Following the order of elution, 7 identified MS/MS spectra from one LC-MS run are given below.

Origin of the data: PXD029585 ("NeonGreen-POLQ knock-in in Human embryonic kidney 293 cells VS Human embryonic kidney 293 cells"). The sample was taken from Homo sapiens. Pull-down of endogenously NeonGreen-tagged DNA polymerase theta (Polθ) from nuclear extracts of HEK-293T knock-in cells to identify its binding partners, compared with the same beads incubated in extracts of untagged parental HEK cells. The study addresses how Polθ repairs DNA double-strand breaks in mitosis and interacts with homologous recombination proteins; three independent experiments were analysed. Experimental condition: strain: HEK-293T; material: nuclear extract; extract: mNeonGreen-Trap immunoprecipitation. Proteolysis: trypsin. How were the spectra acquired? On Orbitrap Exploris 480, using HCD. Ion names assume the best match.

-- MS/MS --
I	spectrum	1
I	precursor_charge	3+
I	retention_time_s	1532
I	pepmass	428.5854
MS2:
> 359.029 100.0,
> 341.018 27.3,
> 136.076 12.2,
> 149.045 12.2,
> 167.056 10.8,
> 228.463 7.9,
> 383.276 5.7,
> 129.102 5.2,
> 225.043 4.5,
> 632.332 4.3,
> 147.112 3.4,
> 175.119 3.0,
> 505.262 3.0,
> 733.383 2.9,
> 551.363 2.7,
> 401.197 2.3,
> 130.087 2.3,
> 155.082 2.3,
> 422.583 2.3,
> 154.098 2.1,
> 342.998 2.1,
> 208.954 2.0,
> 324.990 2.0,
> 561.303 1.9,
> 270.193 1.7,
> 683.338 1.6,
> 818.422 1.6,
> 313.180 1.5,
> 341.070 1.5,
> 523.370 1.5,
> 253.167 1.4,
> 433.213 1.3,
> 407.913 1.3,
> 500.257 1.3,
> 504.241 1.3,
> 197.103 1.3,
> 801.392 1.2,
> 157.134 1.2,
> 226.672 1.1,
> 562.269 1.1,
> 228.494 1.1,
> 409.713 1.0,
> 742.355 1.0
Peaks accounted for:
147.112 → y1+ +K
561.303 → y4+ +ERE
632.332 → y5+ +A
733.383 → y6+ +T
270.193 → b2+ +LR
383.276 → b3+ +L
551.363 → b5+ +PA
129.102 → y1-H2O+
130.087 → y1-NH3+
253.167 → b2-NH3+
523.370 → a5+
422.583 → precursor-H2O+++
Candidate sequences:
* LRLPATAEREK (90%)

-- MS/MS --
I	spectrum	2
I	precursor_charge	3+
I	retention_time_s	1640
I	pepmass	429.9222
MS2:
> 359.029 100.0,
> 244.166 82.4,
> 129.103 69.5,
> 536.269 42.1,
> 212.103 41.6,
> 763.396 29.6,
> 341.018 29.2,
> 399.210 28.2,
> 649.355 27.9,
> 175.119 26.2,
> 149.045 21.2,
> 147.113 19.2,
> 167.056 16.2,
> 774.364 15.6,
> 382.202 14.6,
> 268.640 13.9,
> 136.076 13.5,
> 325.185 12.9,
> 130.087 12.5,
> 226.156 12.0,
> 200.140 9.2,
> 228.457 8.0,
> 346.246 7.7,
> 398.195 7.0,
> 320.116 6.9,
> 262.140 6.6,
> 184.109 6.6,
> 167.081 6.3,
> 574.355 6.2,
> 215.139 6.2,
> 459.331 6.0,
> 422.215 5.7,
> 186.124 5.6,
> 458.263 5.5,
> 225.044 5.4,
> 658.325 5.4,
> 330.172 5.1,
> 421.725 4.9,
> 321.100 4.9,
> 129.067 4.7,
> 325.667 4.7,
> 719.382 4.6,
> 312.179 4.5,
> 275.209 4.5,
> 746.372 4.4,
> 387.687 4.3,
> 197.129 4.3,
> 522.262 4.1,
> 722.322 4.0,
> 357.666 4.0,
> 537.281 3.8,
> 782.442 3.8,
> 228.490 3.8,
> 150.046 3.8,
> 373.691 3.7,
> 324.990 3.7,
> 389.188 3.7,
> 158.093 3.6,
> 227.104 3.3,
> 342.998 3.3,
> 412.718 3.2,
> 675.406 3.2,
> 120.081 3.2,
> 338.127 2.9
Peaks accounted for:
147.113 → y1+ +K
275.209 → y2+ +K
346.246 → y3+ +A
459.331 → y4+ +I
574.355 → y5+ +D
675.406 → y6+ +T
129.103 → y1-H2O+
130.087 → y1-NH3+
Candidate sequences:
* LKELETDIAKK (90%)

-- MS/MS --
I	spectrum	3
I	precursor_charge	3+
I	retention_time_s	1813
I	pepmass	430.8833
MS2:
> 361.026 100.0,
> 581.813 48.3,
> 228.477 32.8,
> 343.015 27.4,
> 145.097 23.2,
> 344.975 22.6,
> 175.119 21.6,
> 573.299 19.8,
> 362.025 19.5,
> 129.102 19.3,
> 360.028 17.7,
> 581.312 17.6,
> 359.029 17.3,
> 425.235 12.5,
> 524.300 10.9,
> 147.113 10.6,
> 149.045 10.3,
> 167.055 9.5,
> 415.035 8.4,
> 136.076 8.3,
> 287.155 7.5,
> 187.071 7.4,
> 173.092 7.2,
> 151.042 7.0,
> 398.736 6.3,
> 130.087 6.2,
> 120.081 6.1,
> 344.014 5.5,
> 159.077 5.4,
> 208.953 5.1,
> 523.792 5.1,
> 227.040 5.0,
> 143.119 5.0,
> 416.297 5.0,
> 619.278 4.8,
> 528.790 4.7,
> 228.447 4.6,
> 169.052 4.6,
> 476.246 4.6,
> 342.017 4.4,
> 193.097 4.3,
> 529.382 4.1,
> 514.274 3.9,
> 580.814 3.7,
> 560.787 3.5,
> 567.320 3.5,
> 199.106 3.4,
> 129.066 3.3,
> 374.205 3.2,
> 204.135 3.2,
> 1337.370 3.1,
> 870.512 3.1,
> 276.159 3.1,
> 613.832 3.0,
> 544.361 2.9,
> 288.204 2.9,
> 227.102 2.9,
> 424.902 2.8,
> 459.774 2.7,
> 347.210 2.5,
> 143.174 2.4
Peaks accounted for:
175.119 → y1+ +R
347.210 → y3+ +TA
476.246 → y4+ +E
573.299 → y5+ +P
287.155 → y5++
619.278 → b5+
Candidate sequences:
* M(ox)KDDLVPETAR (90%)

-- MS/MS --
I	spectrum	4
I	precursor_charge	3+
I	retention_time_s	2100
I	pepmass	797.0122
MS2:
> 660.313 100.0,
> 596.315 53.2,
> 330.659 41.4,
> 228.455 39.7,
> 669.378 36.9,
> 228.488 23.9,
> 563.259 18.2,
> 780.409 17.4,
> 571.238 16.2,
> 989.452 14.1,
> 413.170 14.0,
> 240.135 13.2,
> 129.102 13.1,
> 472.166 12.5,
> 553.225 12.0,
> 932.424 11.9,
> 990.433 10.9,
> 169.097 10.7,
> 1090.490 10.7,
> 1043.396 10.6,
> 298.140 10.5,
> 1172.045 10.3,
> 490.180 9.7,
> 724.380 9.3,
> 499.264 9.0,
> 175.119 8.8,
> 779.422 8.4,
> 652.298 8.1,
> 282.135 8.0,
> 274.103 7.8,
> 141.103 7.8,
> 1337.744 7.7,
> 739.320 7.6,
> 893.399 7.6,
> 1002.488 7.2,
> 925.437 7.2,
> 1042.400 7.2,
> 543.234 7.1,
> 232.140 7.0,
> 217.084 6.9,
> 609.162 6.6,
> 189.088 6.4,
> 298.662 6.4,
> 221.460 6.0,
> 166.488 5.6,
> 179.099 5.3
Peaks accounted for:
175.119 → y1+ +R
232.140 → y2+ +G
563.259 → y5+ +PSM(ox)
282.135 → y5++
660.313 → y6+ +P
330.659 → y6++
932.424 → y9+ +GSQ
989.452 → y10+ +G
1090.490 → y11+ +T
217.084 → b2+ +SE
490.180 → b5+ +DGT
499.264 → y5-CH4SO+
596.315 → y6-CH4SO+
298.662 → y6-CH4SO++
893.399 → y19-NH3++
472.166 → b5-H2O+
1042.400 → b11-H2O+
189.088 → a2+
240.135 → internal-PAA
274.103 → internal-DGT
298.140 → internal-PAE
571.238 → internal-PAEDGT
Candidate sequences:
* SEDGTPAEDGTPAATGGSQPPSM(ox)GR (90%)

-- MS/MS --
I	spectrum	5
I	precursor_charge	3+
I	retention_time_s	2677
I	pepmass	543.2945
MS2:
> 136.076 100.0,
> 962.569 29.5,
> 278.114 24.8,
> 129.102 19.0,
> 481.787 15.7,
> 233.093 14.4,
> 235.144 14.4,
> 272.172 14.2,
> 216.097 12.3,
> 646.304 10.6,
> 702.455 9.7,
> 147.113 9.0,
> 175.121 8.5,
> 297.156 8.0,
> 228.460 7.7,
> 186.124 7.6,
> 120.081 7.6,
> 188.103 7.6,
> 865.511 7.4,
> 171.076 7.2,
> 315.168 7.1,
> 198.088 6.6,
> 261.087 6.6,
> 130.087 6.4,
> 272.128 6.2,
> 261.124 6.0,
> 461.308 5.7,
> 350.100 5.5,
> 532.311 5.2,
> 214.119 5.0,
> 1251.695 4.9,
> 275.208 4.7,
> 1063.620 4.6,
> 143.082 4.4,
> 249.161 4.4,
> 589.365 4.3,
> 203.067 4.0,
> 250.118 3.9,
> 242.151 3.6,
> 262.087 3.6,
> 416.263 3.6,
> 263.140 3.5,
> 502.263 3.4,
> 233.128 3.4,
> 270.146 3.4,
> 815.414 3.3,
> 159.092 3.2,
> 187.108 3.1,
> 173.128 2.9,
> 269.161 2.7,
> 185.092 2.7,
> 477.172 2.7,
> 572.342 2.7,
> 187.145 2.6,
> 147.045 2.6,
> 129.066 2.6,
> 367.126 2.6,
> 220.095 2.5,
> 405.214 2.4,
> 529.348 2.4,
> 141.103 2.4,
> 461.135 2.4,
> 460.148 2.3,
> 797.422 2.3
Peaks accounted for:
147.113 → y1+ +K
275.208 → y2+ +K
461.308 → y4+ +SV
589.365 → y5+ +Q
702.455 → y6+ +L
865.511 → y7+ +Y
962.569 → y8+ +P
481.787 → y8++
1063.620 → y9+ +T
532.311 → y9++
1251.695 → y11+ +ST
278.114 → b2+ +YN
129.102 → y1-H2O+
130.087 → y1-NH3+
572.342 → y5-NH3+
261.087 → b2-NH3+
250.118 → a2+
186.124 → internal-NV-CO
187.108 → internal-VS
188.103 → internal-QS-CO
198.088 → internal-QS-H2O
214.119 → internal-NV
216.097 → internal-QS
233.128 → internal-PY-CO
242.151 → internal-LQ
261.124 → internal-PY
297.156 → internal-QSV-H2O
315.168 → internal-QSV
405.214 → internal-YLQ
502.263 → internal-PYLQ
136.076 → immonium Y
Candidate sequences:
* YNVSTTPYLQSVKK (99%)

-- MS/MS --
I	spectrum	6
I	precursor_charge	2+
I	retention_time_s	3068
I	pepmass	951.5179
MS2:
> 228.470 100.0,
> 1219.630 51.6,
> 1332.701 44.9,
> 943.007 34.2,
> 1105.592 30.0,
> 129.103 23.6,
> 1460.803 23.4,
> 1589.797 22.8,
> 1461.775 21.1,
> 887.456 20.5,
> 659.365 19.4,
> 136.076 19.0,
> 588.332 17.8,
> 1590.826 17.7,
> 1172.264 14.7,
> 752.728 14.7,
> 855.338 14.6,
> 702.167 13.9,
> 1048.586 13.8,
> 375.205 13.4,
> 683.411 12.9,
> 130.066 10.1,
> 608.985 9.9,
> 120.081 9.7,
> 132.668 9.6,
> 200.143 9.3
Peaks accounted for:
375.205 → y3+ +PMK
588.332 → y5+ +GR
659.365 → y6+ +A
1105.592 → y10+
1219.630 → y11+ +N
1332.701 → y12+ +L
1589.797 → y14+ +EQ
887.456 → y16++ +AL
200.143 → b2+ +KA
683.411 → b6+
129.103 → y1-H2O+
943.007 → precursor-NH3++
120.081 → immonium F
Candidate sequences:
* KALEQLNGFELAGRPMK (99%)

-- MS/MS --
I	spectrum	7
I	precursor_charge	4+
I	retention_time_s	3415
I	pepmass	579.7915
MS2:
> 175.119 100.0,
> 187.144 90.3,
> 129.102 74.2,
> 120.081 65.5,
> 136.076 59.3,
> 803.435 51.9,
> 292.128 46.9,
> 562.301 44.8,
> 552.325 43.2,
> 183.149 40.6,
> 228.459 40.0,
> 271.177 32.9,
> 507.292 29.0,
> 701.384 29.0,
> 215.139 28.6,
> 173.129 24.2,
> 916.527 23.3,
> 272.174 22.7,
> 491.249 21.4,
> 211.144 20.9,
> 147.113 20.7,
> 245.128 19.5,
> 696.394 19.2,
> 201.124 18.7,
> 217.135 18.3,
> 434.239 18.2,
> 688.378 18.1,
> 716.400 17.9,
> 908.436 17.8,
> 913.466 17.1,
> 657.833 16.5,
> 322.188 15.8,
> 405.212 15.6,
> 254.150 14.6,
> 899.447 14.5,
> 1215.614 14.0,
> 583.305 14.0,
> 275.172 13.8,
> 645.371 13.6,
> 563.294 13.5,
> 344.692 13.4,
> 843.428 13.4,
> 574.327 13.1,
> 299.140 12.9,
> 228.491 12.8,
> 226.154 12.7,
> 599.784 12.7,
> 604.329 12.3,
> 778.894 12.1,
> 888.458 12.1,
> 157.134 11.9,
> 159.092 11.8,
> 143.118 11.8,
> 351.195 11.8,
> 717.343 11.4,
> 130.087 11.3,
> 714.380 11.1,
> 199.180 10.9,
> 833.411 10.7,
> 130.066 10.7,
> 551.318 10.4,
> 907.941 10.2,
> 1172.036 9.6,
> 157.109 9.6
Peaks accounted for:
175.119 → y1+ +R
717.343 → y5+
657.833 → y10++
714.380 → y11++ +I
778.894 → y12++ +E
843.428 → y13++ +E
907.941 → y14++ +E
215.139 → b2+ +TI
157.109 → y1-H2O+
599.784 → y9-NH3++
187.144 → a2+
120.081 → immonium F
908.436 → y14++ M+1
Candidate sequences:
* TISSLEEEIVQQNKFHEER (90%)